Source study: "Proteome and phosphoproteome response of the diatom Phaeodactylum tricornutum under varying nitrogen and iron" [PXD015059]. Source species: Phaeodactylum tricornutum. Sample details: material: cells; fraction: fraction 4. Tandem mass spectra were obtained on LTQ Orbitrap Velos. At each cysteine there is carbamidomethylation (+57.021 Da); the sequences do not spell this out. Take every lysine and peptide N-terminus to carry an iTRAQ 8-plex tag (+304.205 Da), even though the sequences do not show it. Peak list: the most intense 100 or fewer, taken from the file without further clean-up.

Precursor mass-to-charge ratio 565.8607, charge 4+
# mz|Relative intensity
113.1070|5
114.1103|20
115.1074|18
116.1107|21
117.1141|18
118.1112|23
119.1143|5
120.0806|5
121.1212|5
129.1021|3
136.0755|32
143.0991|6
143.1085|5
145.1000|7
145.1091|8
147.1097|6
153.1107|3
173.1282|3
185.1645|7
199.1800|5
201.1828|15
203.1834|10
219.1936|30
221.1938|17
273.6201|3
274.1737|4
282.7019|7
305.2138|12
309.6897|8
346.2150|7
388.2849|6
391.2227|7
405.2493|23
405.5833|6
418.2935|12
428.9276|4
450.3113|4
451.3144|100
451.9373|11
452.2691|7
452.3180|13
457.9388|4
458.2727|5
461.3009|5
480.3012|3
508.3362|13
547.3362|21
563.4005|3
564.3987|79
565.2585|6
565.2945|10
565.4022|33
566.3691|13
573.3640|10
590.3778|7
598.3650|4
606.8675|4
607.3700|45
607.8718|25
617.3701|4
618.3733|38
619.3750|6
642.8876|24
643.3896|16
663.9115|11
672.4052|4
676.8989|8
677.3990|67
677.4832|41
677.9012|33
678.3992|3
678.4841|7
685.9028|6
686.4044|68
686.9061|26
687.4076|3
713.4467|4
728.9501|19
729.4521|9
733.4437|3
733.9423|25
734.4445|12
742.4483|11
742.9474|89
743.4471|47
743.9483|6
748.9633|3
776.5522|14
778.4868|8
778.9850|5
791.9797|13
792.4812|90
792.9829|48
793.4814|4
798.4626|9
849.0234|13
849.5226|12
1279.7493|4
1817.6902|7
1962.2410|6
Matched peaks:
m/z 451.31: y1 +K
m/z 282.70: y2++ +L
m/z 677.48: y3 +I
m/z 776.55: y4 +V
m/z 418.29: b1 +L
m/z 547.34: b2 +E
m/z 618.37: b3 +A
m/z 607.37: b5++ +YK
m/z 642.89: b6++ +A
m/z 686.40: b7++ +S
m/z 742.95: b8++ +L
m/z 792.48: b9++ +V
m/z 849.02: b10++ +I
m/z 598.37: b5-H2O++
m/z 677.40: b7-H2O++
m/z 733.94: b8-H2O++
m/z 590.38: a3
m/z 136.08: imm. Y
m/z 305.21: cleaved tag
m/z 113.11: reporter
m/z 114.11: reporter
m/z 115.11: reporter
m/z 116.11: reporter
m/z 117.11: reporter
m/z 118.11: reporter
m/z 119.11: reporter
m/z 121.12: reporter
m/z 452.32: y1 isotope
m/z 607.87: b5++ isotope
m/z 619.38: b3 isotope
m/z 643.39: b6++ isotope
m/z 677.90: b7-H2O++ isotope
m/z 678.40: b7-H2O++ 2nd isotope
m/z 678.48: y3 isotope
m/z 686.91: b7++ isotope
m/z 687.41: b7++ 2nd isotope
m/z 734.44: b8-H2O++ isotope
m/z 743.45: b8++ isotope
m/z 743.95: b8++ 2nd isotope
m/z 792.98: b9++ isotope
m/z 793.48: b9++ 2nd isotope
m/z 849.52: b10++ isotope
Potential peptides:
1. LEAYKASLVILK 99%
Mods: only the fixed ones
Formula: C85[13C]21H182N23[15N]3O26
Share of listed intensity explained: 67%
Precursor neutral mass: 2259.414 Da